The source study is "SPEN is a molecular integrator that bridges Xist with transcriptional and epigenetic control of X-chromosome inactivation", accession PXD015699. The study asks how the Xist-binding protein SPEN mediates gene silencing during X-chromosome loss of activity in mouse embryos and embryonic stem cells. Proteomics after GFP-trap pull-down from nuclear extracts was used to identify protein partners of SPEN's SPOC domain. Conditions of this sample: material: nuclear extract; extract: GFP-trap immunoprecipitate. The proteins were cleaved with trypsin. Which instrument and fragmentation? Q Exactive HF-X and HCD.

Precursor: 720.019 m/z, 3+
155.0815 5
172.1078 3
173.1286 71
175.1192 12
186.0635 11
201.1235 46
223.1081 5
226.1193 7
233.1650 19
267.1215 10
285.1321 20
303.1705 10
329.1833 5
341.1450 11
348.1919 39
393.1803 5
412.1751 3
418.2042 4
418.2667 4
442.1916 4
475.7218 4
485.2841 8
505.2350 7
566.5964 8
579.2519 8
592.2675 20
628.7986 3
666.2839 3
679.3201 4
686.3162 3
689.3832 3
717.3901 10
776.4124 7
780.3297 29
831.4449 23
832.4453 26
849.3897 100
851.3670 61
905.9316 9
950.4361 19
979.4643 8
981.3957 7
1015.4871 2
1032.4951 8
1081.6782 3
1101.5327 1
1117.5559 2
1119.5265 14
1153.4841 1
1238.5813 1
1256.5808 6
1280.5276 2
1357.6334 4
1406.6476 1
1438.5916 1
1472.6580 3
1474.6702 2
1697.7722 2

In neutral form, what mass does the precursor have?
2157.035 Da, where the mass equals 3 times (m/z − 1.00728).

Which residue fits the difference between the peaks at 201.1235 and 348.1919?
Here the gap is 147.0684, a match for phenylalanine (F) with its residue mass of 147.0684.

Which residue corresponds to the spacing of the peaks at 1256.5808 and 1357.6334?
The peaks are 101.0526 apart, matching threonine (T) with residue mass 101.0477.

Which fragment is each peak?
418.2667	y4
717.3901	y7 +GNQ
1032.4951	y10 +AED
1119.5265	y11 +S
1256.5808	y12 +H
628.7986	y12^2
1357.6334	y13 +T
679.3201	y13^2
1472.6580	y14 +D
1697.7722	y16 +PQ
849.3897	y16^2
905.9316	y17^2 +I
979.4643	y18^2 +F
201.1235	b2 +SI
348.1919	b3 +F
1238.5813	y12-18
173.1286	a2
226.1193	int PQ
341.1450	int PQD
442.1916	int PQDT
579.2519	int PQDTH
666.2839	int PQDTHS

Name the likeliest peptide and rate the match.
SIFIPQDTHSAEDGNQGTIK
Chance of being right: 99%
Close rivals: none close

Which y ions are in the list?
y4, y7, y10, y11, y12, y13, y14, y16, y17 and y18.